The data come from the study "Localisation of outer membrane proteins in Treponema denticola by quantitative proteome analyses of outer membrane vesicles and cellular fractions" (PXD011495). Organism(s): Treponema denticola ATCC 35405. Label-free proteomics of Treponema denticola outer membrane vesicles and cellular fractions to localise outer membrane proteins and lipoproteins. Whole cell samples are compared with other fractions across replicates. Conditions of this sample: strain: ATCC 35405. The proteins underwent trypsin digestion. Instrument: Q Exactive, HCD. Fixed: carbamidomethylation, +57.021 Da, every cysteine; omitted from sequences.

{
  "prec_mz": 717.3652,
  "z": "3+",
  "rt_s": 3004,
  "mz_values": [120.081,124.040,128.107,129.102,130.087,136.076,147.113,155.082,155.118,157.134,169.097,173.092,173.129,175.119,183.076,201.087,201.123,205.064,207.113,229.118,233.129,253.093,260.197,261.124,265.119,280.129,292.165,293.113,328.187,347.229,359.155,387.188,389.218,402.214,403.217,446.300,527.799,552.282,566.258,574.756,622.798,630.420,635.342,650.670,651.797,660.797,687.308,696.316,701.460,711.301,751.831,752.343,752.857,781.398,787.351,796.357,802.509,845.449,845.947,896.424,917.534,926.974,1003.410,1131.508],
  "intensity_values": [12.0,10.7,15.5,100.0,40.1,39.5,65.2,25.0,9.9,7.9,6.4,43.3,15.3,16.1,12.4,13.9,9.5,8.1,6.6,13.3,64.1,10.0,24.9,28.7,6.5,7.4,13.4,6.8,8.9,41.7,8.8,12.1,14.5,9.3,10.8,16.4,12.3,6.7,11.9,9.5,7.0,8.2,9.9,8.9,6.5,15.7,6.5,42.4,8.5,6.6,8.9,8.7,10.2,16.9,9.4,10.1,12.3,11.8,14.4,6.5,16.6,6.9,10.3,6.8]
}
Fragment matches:
| m/z | ion |
|---|---|
| 147.113 | y1 +K |
| 260.197 | y2 +L |
| 347.229 | y3 +S |
| 446.300 | y4 +V |
| 630.420 | y6 +AI |
| 701.460 | y7 +A |
| 802.509 | y8 +T |
| 917.534 | y9 +D |
| 527.799 | y10(2+) +H |
| 635.342 | y13(2+) +GGT |
| 781.398 | y15(2+) +YE |
| 845.449 | y16(2+) +K |
| 926.974 | y17(2+) +Y |
| 650.670 | y18(3+) +P |
| 201.087 | b2 +EA |
| 796.357 | b15(2+) |
| 129.102 | y1-H2O |
| 130.087 | y1-NH3 |
| 183.076 | b2-H2O |
| 280.129 | b3-H2O |
| 751.831 | b14-H2O(2+) |
| 787.351 | b15-H2O(2+) |
| 173.092 | a2 |
| 169.097 | AP internal |
| 173.129 | SL-CO internal |
| 201.123 | SL internal |
| 233.129 | PY-CO internal |
| 253.093 | HD internal |
| 261.124 | PY internal |
| 265.119 | YE-CO internal |
| 292.165 | YK internal |
| 293.113 | YE internal |
| 359.155 | DTAA internal |
| 389.218 | PYK internal |
| 552.282 | PYKY internal |
| 136.076 | imm(Y) |
| 845.947 | y16(2+) M+1 |
Call: EAPYKYEGGTHDTAAIVSLK [firm, 99%]
Chemical formula: C96H148N24O32
Error: +2.1 ppm
Explained intensity: 70%
Taxon: Treponema denticola
Order not shown by the fragments: E1-A2, Y6-E7, G8-T10